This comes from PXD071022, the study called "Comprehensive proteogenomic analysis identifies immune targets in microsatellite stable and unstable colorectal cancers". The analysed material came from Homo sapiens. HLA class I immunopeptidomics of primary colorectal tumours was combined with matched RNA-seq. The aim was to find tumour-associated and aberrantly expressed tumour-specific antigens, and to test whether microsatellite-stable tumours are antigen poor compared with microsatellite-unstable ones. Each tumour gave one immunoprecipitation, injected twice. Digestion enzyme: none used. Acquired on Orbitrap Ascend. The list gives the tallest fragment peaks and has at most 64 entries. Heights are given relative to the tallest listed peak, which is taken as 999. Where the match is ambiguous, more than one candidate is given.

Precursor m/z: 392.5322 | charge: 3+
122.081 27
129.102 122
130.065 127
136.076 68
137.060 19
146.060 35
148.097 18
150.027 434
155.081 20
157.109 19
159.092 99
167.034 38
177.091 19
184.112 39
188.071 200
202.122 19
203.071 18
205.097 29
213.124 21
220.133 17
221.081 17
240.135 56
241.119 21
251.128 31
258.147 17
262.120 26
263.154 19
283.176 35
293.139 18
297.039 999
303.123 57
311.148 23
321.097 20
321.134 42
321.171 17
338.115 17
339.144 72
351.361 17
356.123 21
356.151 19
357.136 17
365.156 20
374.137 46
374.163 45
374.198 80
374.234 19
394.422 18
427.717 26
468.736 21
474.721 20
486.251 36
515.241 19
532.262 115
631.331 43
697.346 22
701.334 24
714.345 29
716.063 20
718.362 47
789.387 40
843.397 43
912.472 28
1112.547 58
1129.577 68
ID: KEAESVRNGW
How sure: 90%
PTMs: none
Formula: C50H78N16O17
Monoisotopic mass: 1174.5731 Da
Precursor mass error: +1.4 ppm
Intensity explained: 14%
Bonds covered: 6 of 9
Neutral mass: 1174.575 Da
Peak labels:
ion	m/z
imm(W)	159.092
y(1)+	205.097
b(2)-H2O+	240.135
b(2)-NH3+	241.119
b(2)+	258.147
y(2)+	262.120
b(9)++	486.251
y(4)-NH3+	515.241
y(4)+	532.262
y(5)+	631.331
y(6)-NH3+	701.334
y(6)+	718.362